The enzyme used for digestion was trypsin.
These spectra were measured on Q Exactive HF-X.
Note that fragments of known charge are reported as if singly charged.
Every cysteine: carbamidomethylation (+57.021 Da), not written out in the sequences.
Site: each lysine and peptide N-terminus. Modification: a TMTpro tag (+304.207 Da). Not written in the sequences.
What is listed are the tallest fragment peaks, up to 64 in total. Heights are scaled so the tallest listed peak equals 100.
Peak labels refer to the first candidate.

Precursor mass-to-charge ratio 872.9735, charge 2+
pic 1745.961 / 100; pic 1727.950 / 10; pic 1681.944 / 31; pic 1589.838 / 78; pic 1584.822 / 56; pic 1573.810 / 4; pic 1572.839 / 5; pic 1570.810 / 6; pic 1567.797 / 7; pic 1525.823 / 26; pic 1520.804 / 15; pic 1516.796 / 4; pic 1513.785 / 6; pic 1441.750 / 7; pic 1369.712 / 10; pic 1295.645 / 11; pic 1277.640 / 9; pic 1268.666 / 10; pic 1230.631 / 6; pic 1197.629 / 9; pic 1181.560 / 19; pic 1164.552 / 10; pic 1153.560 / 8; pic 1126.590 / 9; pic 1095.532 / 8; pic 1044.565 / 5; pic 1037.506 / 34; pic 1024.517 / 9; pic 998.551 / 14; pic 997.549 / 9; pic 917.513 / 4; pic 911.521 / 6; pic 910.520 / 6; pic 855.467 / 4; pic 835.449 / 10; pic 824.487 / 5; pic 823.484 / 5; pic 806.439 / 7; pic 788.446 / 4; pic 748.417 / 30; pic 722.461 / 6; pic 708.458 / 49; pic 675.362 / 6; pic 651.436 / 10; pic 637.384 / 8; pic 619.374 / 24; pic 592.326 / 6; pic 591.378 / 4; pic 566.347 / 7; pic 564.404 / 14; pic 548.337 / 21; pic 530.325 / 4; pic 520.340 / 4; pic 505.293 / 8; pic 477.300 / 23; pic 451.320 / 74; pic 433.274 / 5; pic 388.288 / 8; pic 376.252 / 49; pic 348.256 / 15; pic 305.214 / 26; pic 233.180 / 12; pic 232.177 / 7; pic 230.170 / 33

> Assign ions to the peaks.
  451.320 y(1) +K
  566.347 y(2) +D
  637.384 y(3) +A
  376.252 b(1) +A
  505.293 b(2) +E
  592.326 b(3) +S
  548.337 y(2)-H2O
  619.374 y(3)-H2O
  748.417 y(4)-NH3
  675.362 b(4)-CH4SO
  788.446 b(5)-CH4SO
  1044.565 b(7)-CH4SO
  1230.631 b(9)-CH4SO
  348.256 a(1)
  477.300 a(2)
  305.214 whole tag

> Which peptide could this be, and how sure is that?
- AESM[Oxidation]LQQADK, secure, 99%

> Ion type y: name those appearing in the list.
y1, y2 and y3.